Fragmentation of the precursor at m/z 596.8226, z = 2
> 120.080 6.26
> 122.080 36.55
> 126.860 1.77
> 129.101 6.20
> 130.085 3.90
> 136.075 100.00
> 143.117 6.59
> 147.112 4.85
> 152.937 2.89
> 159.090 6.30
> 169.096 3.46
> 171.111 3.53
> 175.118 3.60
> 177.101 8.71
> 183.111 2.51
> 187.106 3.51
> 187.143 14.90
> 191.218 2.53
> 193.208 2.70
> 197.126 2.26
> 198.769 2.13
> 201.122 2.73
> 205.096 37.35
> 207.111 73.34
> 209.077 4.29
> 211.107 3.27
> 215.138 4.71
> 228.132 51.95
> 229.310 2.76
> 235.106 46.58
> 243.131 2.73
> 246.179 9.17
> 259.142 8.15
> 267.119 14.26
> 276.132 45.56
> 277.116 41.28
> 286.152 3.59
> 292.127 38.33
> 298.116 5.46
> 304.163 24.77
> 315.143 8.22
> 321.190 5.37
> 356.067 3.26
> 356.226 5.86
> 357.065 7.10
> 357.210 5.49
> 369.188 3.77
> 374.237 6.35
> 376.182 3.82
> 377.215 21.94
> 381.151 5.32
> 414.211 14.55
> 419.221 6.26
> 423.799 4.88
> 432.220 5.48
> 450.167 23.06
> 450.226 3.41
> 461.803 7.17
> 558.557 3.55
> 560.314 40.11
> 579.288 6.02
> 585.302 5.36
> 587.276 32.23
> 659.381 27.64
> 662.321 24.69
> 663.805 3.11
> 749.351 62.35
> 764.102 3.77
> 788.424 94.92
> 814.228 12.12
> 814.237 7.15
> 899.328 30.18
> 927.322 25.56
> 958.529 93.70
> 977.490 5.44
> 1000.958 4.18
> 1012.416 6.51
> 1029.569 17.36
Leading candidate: YAGIEVWQVK
Confidence in the match: high
Other contenders: nothing close
Chemical formula: C57H85N13O15
Bond coverage: 9 of 9
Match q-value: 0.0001
Observed mass: 1191.631 Da
Residues whose order the peaks leave open: none
Fragment ions: 129.101 = y1-H2O+, 130.085 = y1-NH3+, 136.075 = immonium Y, 143.117 = GI-CO internal, 147.112 = y1+, 159.090 = immonium W, 171.111 = GI internal, 207.111 = a2+, 215.138 = IE-CO internal, 228.132 = QV internal, 235.106 = b2+, 243.131 = IE internal, 246.179 = y2+, 286.152 = VW internal, 292.127 = b3+, 315.143 = WQ internal, 356.226 = y3-H2O+, 357.210 = y3-NH3+, 374.237 = y3+, 414.211 = VWQ internal, 560.314 = y4+, 659.381 = y5+, 788.424 = y6+, 958.529 = y8+, 1029.569 = y9+

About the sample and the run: The biological source of the sample is Arabidopsis thaliana. Recorded for this sample: strain: Col-0; extract: anti-YFP co-immunoprecipitate. Digest: trypsin. Which instrument? Q Exactive. The software merged each recognised isotope cluster into one peak at charge 1.